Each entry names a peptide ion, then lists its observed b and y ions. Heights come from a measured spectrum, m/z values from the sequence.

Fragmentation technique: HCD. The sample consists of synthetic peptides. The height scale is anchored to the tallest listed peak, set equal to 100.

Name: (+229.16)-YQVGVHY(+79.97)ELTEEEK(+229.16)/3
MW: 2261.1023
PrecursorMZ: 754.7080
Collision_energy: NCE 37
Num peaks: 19
376.276 67 y1
393.234 10 b1
457.258 91 b6++
505.318 28 y2
521.292 23 b2
578.773 90 b7++
620.361 14 b3
634.361 42 y3
643.294 100 b8++
677.382 56 b4
699.836 12 b9++
743.837 11 y9++
763.404 39 y4
776.450 92 b5
864.451 56 y5
913.509 10 b6
977.535 20 y6
1106.578 16 y7
1349.608 9 y8

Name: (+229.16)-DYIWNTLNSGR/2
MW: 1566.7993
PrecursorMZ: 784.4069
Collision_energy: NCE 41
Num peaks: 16
175.119 35 y1
232.140 10 y2
319.172 10 y3
345.197 100 b1
433.215 8 y4
508.260 70 b2
546.299 10 y5
621.345 69 b3
647.347 10 y6
761.390 13 y7
807.424 24 b4
921.467 23 b5
947.469 24 y8
1022.514 8 b6
1060.553 11 y9
1223.617 26 y10

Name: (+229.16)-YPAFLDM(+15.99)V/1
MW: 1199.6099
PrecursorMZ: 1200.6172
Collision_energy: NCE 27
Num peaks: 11
380.149 3 y3
393.234 87 b1
490.286 4 b2
493.233 3 y4
561.323 27 b3
640.301 5 y5
708.392 51 b4
808.391 82 y7
821.476 48 b5
936.503 100 b6
1083.538 14 b7

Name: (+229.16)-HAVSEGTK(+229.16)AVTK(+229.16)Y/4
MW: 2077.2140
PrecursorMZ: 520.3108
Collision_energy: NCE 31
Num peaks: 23
184.118 5 b1++
219.637 20 b2++
269.171 35 b3++
312.687 26 b4++
367.229 33 b1
377.208 14 b5++
405.719 11 b6++
438.266 87 b2
447.263 5 b9+++
480.285 7 b10+++
514.636 4 y10+++
537.335 39 b3
539.339 2 y2
624.367 9 b4
634.903 8 y7++
640.387 24 y3
663.413 41 y8++
670.390 3 b9++
719.925 3 b10++
727.935 23 y9++
753.409 4 b5
771.451 100 y10++
820.985 5 y11++

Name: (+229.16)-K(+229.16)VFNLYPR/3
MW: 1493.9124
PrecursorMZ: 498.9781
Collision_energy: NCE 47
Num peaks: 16
175.119 47 y1
272.172 42 y2
294.218 31 b1++
343.752 35 b2++
417.286 60 b3++
435.235 12 y3
474.308 100 b4++
530.850 5 b5++
548.319 10 y4
587.428 10 b1
662.362 7 y5
686.497 4 b2
809.430 9 y6
833.565 3 b3
908.499 6 y7
947.608 7 b4

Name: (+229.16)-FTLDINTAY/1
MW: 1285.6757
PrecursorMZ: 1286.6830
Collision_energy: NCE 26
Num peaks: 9
377.239 10 b1
478.286 13 b2
591.370 20 b3
706.397 100 b4
819.481 59 b5
910.452 1 y8
933.524 46 b6
1034.572 47 b7
1105.609 60 b8

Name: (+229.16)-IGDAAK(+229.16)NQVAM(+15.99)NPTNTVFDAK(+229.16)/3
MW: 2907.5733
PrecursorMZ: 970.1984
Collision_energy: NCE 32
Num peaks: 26
343.254 18 b1
376.276 29 y1
447.313 100 y2
507.821 6 b6++
515.303 59 b3
562.340 24 y3
564.843 12 b7++
611.337 12 y9++
628.872 47 b8++
657.377 6 b5
678.406 59 b9++
709.408 59 y4
713.925 53 b10++
787.442 24 b11++
808.477 24 y5
844.464 59 b12++
909.524 18 y6
943.514 59 b14++
1000.535 12 b15++
1023.567 18 y7
1051.059 6 b16++
1100.594 6 b17++
1197.646 12 y18++
1221.668 29 y9
1231.641 12 b19++
1335.711 12 y10

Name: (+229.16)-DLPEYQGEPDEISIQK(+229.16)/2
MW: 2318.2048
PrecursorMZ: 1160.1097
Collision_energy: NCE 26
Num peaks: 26
345.197 53 b1
376.276 29 y1
458.281 100 b2
504.334 31 y2
555.334 5 b3
617.418 11 y3
684.377 32 b4
704.450 35 y4
817.534 19 y5
818.425 5 y12++
847.440 25 b5
931.473 35 y14++
946.577 38 y6
975.498 37 b6
988.015 17 y15++
1032.520 9 b7
1061.604 3 y7
1158.657 87 y8
1161.562 75 b8
1287.699 5 y9
1344.721 24 y10
1373.642 16 b10
1472.779 5 y11
1615.769 4 b12
1635.843 4 y12
1975.022 3 y15

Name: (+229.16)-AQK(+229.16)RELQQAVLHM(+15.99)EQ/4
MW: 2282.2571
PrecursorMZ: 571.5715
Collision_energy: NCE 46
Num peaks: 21
147.076 24 y1
276.119 2 y2
301.207 4 b1
314.880 2 b4+++
357.894 3 b5+++
393.766 6 b3++
395.589 2 b6+++
423.154 1 y3
429.266 4 b2
438.275 13 b7+++
480.961 72 b8+++
504.640 100 b9+++
536.337 3 b5++
537.663 51 b10+++
575.358 12 b11+++
592.879 4 b6++
656.909 13 b7++
720.938 48 b8++
756.457 67 b9++
805.991 27 b10++
862.533 4 b11++

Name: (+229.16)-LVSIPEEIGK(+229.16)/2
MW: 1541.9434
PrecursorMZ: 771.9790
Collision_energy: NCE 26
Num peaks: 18
343.254 21 b1
376.276 4 y1
433.297 15 y2
442.323 26 b2
451.263 2 y6++
529.355 26 b3
546.381 10 y3
642.439 61 b4
675.424 6 y4
804.466 2 y5
868.534 3 b6
901.519 100 y6
997.577 7 b7
1014.603 7 y7
1101.635 22 y8
1110.661 6 b8
1167.682 1 b9
1200.704 16 y9